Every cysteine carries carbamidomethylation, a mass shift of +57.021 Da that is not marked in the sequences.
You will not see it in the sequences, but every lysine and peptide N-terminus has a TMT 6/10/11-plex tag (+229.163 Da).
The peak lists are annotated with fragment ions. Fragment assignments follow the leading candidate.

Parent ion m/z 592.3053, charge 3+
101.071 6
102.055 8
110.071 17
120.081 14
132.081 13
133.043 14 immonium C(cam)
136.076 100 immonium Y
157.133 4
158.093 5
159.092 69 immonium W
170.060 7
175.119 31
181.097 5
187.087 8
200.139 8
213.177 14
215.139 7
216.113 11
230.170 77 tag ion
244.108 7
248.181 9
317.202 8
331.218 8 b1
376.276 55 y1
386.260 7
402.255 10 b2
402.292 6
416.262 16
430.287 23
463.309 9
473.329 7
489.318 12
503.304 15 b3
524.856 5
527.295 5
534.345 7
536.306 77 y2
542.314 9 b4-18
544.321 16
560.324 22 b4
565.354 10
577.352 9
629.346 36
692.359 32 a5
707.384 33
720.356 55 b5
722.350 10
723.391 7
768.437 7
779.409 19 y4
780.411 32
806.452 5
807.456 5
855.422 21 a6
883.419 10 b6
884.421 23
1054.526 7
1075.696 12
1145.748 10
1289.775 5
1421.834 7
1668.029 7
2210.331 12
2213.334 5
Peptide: TATGCYIGWCK
P(correct): 99%
Molecular formula: C73[13C]8H125N17[15N]2O21S2; Theoretical neutral mass: 1773.8948 Da; Precursor mass error: -0.4 ppm; Intensity explained: 52%; Bond coverage: 9 of 10; Protein match: MICOS complex subunit MIC27 (APOOL, Q6UXV4); Residues: 70-80; Organism: Homo sapiens; Neutral mass: 1773.894 Da

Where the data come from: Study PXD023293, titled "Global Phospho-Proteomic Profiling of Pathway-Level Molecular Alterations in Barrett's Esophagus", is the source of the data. The biological source of the sample is Homo sapiens. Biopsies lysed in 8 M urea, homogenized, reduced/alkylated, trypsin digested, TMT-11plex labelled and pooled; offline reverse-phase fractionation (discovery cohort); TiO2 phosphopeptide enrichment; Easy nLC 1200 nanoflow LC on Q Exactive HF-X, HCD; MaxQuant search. Recorded for this sample: material: esophageal biopsy; multiplexed: Barrett's esophagus, paired adjacent normal and non-Barrett's control biopsies. Digestion was done with trypsin. These spectra were measured on Q Exactive HF-X. These are deconvoluted peaks, so an ion of higher charge, the precursor included, can appear at its 1+ m/z.